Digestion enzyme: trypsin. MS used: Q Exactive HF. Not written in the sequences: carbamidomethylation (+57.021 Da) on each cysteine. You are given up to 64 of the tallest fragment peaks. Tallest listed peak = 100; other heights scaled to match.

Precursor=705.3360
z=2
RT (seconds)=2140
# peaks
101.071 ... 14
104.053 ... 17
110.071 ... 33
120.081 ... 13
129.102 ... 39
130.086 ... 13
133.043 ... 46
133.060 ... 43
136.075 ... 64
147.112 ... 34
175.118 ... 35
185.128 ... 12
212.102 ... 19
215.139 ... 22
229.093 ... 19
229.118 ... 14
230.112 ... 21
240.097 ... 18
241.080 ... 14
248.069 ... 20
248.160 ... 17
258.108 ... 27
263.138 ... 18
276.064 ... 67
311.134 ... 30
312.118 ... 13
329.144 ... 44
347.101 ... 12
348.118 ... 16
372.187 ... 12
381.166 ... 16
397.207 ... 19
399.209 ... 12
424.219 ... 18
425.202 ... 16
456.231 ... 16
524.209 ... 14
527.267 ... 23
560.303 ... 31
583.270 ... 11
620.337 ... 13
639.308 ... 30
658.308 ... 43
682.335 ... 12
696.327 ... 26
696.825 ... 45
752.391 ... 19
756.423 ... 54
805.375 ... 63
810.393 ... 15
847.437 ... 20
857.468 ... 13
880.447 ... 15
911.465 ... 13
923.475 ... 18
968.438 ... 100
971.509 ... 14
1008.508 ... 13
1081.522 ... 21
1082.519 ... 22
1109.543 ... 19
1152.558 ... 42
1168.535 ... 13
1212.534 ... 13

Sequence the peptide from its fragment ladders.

The precursor is at m/z 705.3360, its charge is 2+, and its neutral mass is 1408.657 Da.

y series, reading in from the C-terminus, initial value water plus a proton (19.018):
y1 175.118: +156.100 = R
y3 399.209: +224.091 = a gap that fits H + S (order open)
y4 456.231: +57.022 = G
y5 527.267: +71.036 = A
y6 658.308: +131.041 = M
y7 805.375: +147.067 = F
y8 968.438: +163.063 = Y
y9 1081.522: +113.084 = L/I
y10 1152.558: +71.036 = A
Between the last y ion and the whole peptide (MH+): 257.11 = a gap that fits A + W, or E + Q (order open)

b ladder as read from the N-terminus, with a proton (1.007) as the base:
b2 258.108: +257.101 = a gap that fits A + W, or C(+57.02) + P, or E + Q (order open)
b3 329.144: +71.036 = A

What the steps support is {257.101}ALYFMAG{224.091}R; they leave the rest open. Read L as L or I.

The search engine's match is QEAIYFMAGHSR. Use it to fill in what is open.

257.101 = QE (calculated 257.101)
224.091 = HS (calculated 224.091)
Its calculated mass is 1408.656 Da, and the precursor gives 1408.657.

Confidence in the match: 99%
Peak assignments:
- 101.071: a1
- 104.053: imm. M
- 110.071: imm. H
- 120.081: imm. F
- 136.075: imm. Y
- 175.118: y1
- 185.128: internal AI
- 230.112: a2
- 240.097: b2-H2O
- 241.080: b2-NH3
- 258.108: b2
- 311.134: b3-H2O
- 312.118: b3-NH3
- 329.144: b3
- 399.209: y3
- 424.219: b4-H2O
- 425.202: b4-NH3
- 456.231: y4
- 527.267: y5
- 658.308: y6
- 696.327: parent-H2O 2+
- 696.825: parent-NH3 2+
- 805.375: y7
- 968.438: y8
- 1081.522: y9
- 1082.519: y9 iso1
- 1152.558: y10